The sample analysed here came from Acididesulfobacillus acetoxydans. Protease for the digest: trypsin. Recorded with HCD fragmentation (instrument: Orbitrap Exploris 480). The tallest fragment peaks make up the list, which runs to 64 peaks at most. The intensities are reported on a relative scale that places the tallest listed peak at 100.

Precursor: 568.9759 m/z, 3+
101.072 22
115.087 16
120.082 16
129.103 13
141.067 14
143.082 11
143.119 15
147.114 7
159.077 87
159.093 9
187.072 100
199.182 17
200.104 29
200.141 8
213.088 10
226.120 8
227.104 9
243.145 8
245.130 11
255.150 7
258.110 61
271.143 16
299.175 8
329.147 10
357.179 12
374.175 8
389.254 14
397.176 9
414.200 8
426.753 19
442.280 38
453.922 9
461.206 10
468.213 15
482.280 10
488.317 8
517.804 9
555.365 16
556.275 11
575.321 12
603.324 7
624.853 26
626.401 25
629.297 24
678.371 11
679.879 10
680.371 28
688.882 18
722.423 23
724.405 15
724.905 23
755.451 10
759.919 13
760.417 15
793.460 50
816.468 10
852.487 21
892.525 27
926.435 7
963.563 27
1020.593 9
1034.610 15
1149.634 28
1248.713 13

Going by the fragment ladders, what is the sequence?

Given a precursor m/z of 568.9759 and a charge of 3+, the neutral mass equals 1703.906 Da.

The y-ion series, read from the C-terminus, with a start of 19.018 (water plus a proton):
y1 147.114: +128.096 = K
y3 389.254: +242.140 = maybe E + L/I, or K + N; order not shown
y4 488.317: +99.063 = V
y6 722.423: +234.106 = maybe A + Y, or F + S, or H + P; order not shown
y7 793.460: +71.037 = A
y8 892.525: +99.065 = V
y9 963.563: +71.038 = A
y10 1034.610: +71.047 = A
y11 1149.634: +115.024 = D
y12 1248.713: +99.079 = V
Gap between the last y ion and the whole peptide (MH+): 456.20 = a gap that this step does not resolve

b-ion series, N-terminus onward, starting at 1.007 (a proton):
b? 187.072: +186.065 = maybe W, or A + D, or E + G; order not shown
b? 258.110: +71.038 = A
b? 329.147: +71.037 = A
b? 556.275: +227.128 = maybe A + R, or L/I + N, or Q + V; order not shown

From b 329.147, y 1248.713 and the neutral mass: 128.06 = Q

That gives <186.065>AAQVDAAVA<234.106>V<242.140>K; these steps do not settle the rest.

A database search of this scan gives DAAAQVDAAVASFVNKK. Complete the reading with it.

DA weighs 186.064, for the gap of 186.065.
SF weighs 234.100, for the gap of 234.106.
NK weighs 242.138, for the gap of 242.140.
Peptide mass: 1703.884 Da (calculated).

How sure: 99%
Ion assignments: 101.07 (immonium Q), 115.09 (internal-AA-CO), 120.08 (immonium F), 129.10 (y1-H2O), 143.08 (internal-AA), 147.11 (y1), 159.08 (a2), 187.07 (b2), 200.10 (internal-AQ), 243.15 (internal-NK), 258.11 (b3), 271.14 (internal-AAQ), 299.18 (internal-AQV), 329.15 (b4), 357.18 (internal-VDAA), 389.25 (y3), 414.20 (internal-AQVD), 482.28 (y9++), 488.32 (y4), 517.80 (y10++), 556.28 (b6), 575.32 (y11++), 624.85 (y12++), 679.88 (y13-H2O++), 680.37 (y13-NH3++), 688.88 (y13++), 722.42 (y6), 724.41 (y14++), 724.91 (y14++ M+1), 759.92 (y15++), 760.42 (y15++ M+1), 793.46 (y7), 892.53 (y8), 963.56 (y9), 1034.61 (y10), 1149.63 (y11), 1248.71 (y12)